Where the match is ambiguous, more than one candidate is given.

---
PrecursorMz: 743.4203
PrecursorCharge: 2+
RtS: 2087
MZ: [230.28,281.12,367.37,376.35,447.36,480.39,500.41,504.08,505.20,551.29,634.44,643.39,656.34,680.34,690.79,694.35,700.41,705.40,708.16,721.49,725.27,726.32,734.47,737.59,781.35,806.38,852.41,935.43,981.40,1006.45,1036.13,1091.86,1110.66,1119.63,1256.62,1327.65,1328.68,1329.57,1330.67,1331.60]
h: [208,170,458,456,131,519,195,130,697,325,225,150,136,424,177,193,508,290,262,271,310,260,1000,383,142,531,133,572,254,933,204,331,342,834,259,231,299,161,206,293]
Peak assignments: {"376.35": "y1", "505.20": "y2", "634.44": "y3", "705.40": "y4", "806.38": "y5", "935.43": "y6", "1006.45": "y7", "504.08": "y7^2", "1119.63": "y8", "367.37": "b1", "480.39": "b2", "551.29": "b3", "680.34": "b4", "781.35": "b5", "852.41": "b6", "981.40": "b7", "1110.66": "b8", "734.47": "precursor-H2O^2"}
Best candidate: (+229.16)-HLAETAEEK(+229.16) (99%)
Mods: a TMT 6/10/11-plex tag on the N-terminus and a TMT 6/10/11-plex tag on K9 | Theoretical neutral mass: 1484.8241 Da | Precursor mass error: +1.3 ppm | Cleavages seen: 8 of 8 | Species: Mus musculus | Residues whose order the peaks leave open: none

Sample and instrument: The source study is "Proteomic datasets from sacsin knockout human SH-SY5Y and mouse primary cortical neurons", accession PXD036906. The sample originates from Mus musculus. The digest was prepared with trypsin. The method of fragmentation was CID. The fragment scans are low resolution (about ±0.5 m/z).